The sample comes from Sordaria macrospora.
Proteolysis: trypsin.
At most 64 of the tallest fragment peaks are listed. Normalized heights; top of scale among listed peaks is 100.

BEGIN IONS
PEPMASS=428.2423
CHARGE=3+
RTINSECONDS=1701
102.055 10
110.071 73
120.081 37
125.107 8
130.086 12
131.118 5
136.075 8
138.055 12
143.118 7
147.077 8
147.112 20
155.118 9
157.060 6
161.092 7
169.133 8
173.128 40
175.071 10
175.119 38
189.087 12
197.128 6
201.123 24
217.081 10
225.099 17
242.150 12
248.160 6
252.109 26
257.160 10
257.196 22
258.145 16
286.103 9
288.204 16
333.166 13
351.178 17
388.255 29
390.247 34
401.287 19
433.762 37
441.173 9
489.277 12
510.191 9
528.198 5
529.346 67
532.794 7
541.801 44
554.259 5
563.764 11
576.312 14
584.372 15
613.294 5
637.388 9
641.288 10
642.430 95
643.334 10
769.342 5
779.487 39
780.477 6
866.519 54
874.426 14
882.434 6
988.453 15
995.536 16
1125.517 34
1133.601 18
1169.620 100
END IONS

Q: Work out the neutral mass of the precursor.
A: The neutral mass is 1281.705 Da, from (m/z − 1.00728) × 3.

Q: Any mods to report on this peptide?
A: Negative.

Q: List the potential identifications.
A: {"LSSESHLQLIR": "confident, 99%"}

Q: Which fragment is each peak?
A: 102.055 -> imm E | 110.071 -> imm H | 147.077 -> int. SS-28 | 157.060 -> int. SS-18 | 173.128 -> a2 | 175.071 -> int. SS | 175.119 -> y1 | 189.087 -> int. SE-28 | 201.123 -> b2 | 217.081 -> int. SE | 225.099 -> int. SH | 242.150 -> int. LQ | 288.204 -> y2 | 390.247 -> y6^2 | 401.287 -> y3 | 433.762 -> y7^2 | 441.173 -> int. SESH | 489.277 -> y8-18^2 | 529.346 -> y4 | 532.794 -> y9-18^2 | 541.801 -> y9^2 | 576.312 -> y10-18^2 | 613.294 -> a6 | 641.288 -> b6 | 642.430 -> y5 | 779.487 -> y6 | 866.519 -> y7 | 882.434 -> b8 | 1169.620 -> y10
Likely also present: HNVFMRPQDPVIQK (4+, m/z 427.98): 147.112 -> y1 | 252.109 -> b2 | 351.178 -> b3 | 388.255 -> y3 | 584.372 -> y5 | 1125.517 -> b9